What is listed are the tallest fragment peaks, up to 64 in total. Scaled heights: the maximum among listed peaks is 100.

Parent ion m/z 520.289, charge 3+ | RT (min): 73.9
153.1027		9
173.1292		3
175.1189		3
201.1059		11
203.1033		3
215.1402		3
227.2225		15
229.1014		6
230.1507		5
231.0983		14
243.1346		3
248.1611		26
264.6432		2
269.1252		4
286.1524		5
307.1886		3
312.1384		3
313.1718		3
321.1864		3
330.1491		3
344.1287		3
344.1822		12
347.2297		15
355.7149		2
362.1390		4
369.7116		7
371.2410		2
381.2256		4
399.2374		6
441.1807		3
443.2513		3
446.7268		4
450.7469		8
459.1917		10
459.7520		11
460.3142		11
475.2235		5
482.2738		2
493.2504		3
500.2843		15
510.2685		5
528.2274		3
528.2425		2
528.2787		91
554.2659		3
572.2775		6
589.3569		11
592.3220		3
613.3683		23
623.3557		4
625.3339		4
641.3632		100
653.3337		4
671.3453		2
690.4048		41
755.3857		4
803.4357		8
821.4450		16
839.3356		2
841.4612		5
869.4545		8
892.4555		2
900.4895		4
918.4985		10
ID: ERLELPMTEIVTK (very high)
Monoisotopic mass: 1557.8436 Da
Matched intensity: 88%
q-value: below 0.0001
Protein's organism: Danio rerio
Neutral mass: 1557.845 Da
Order not fixed by the main ion series: E1-R2, T12-K13
Labelled peaks: {"y2 +TK": 248.16, "y3 +V": 347.23, "y4 +I": 460.31, "y5 +E": 589.36, "y6 +T": 690.40, "y7 +M": 821.45, "y8 +P": 918.50, "y8^2+": 459.75, "b2 +ER": 286.15, "b3 +L": 399.24, "b4 +E": 528.28, "b4^2+": 264.64, "b5 +L": 641.36, "b5^2+": 321.19, "b6^2+ +P": 369.71, "b7 +M": 869.45, "y2-H2O": 230.15, "y7-H2O": 803.44, "y8-H2O": 900.49, "y8-H2O^2+": 450.75, "b2-NH3": 269.13, "b3-H2O": 381.23, "b4-H2O": 510.27, "b5-H2O": 623.36, "a3": 371.24, "a4": 500.28, "a5": 613.37, "a7": 841.46, "int(PM-CO)": 201.11, "int(TE-CO)": 203.10, "int(LE-CO)": 215.14, "int(PM)": 229.10, "int(TE)": 231.10, "int(LE)": 243.13, "int(PMT-H2O)": 312.14, "int(PMT)": 330.15, "int(MTE-H2O)": 344.13, "int(TEI)": 344.18, "int(MTE)": 362.14, "int(TEIV)": 443.25, "int(PMTE)": 459.19, "int(MTEI)": 475.22, "int(PMTEI)": 572.28, "int(PMTEIV)": 671.35}

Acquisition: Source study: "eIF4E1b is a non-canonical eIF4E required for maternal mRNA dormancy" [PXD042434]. Species: Danio rerio. Proteolytic enzyme: trypsin. Note that fragmentation was by HCD.